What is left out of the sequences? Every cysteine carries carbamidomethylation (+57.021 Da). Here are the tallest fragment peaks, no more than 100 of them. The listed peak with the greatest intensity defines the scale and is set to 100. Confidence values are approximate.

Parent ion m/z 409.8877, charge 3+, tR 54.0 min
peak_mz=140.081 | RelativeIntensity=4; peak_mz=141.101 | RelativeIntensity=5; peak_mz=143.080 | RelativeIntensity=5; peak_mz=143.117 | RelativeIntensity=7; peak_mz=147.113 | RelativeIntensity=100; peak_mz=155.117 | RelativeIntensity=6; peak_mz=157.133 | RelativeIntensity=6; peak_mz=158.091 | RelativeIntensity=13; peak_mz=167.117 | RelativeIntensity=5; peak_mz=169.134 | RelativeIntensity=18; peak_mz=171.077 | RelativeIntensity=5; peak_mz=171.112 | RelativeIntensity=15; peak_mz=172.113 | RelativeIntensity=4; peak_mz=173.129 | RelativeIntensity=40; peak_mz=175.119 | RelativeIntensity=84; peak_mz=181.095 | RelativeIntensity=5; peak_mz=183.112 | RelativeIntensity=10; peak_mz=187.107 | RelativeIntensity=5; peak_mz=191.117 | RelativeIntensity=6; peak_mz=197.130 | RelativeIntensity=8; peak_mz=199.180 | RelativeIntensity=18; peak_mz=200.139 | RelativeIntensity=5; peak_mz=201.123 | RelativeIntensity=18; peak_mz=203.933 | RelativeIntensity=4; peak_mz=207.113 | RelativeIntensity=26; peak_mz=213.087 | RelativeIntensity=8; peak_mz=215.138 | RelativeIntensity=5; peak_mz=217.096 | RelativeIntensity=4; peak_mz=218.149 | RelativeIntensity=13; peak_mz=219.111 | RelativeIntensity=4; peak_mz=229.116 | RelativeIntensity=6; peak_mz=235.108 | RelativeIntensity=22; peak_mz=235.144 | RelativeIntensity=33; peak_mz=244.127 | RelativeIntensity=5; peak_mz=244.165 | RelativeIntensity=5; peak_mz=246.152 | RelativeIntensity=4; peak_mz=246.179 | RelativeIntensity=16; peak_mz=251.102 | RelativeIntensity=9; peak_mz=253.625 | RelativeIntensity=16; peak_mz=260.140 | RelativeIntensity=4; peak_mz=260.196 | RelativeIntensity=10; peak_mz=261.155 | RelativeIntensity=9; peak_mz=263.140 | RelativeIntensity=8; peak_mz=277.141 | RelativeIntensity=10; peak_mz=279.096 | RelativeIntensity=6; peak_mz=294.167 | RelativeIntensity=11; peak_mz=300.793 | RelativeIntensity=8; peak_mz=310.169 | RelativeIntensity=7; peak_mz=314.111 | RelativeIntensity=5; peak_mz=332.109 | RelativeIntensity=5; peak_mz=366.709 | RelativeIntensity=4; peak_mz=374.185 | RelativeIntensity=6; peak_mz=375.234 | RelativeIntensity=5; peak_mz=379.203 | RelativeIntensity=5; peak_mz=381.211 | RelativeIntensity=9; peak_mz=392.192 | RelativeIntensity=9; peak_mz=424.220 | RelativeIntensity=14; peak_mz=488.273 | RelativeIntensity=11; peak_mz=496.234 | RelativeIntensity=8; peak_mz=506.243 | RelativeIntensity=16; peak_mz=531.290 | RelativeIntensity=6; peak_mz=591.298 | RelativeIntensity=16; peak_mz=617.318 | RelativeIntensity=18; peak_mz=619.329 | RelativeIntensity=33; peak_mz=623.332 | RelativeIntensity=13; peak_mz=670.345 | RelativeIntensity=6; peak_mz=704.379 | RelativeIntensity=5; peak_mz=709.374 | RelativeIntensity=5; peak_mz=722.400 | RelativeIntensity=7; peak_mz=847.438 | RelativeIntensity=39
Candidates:
  HRPDLIDYAK - 99%
Chemical formula: C55H86N16O16
Calculated mass: 1226.6408 Da
Precursor error: +0.4 ppm
Bonds covered: 7 of 9
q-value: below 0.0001
Protein match: Actinin alpha 3, isoform CRA_a (Actn3, F7FM00)
Location: 199-208
Organism: Rattus norvegicus
Identified fragments:
147.113,y1
187.107,b3-H2O++
200.139,y2-H2O
201.123,y2-NH3
218.149,y2
253.625,b4++
277.141,b2-NH3
294.167,b2
310.169,b5++
366.709,b6++
374.185,b3-NH3
381.211,y3
424.220,b7++
496.234,y4
506.243,b4
619.329,b5
722.400,y6
847.438,b7

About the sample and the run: Material from Rattus norvegicus was analysed. Sample details: strain: Sprague-Dawley; material: liver; treatment: disulfiram; dose: 100 mg/kg body weight; medium: standard diet; time: 12 weeks. The protein sample was treated with trypsin for digestion. Run on Q Exactive, fragmented with HCD.